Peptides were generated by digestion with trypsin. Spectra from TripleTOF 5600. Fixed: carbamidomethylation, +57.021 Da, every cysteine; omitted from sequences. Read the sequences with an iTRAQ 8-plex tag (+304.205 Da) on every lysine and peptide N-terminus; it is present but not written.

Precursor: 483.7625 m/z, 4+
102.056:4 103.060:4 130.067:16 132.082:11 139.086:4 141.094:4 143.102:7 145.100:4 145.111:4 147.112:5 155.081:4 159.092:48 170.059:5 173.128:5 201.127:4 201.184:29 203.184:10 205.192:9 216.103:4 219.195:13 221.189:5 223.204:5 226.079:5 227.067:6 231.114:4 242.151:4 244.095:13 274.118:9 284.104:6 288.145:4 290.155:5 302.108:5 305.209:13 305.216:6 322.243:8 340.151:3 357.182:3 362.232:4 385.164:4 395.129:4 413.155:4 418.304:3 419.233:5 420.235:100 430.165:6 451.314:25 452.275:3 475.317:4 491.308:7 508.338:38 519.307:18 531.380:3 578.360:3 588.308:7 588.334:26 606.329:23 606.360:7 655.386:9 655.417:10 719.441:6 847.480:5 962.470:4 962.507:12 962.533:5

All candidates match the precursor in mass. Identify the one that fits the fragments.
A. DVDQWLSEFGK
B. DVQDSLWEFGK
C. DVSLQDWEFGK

C, DVSLQDWEFGK. How many b and y ions does each candidate match? 5 for A, 6 for B and 8 for C.

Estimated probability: 99%
Fragment annotation: y1 = 451.314 | y2 = 508.338 | y3 = 655.417 | b1 = 420.235 | b2 = 519.307 | b3 = 606.329 | b5 = 847.480 | b6 = 962.507 | b3-H2O = 588.334 | a2 = 491.308 | internal LQ = 242.151 | immonium E = 102.056 | immonium W = 159.092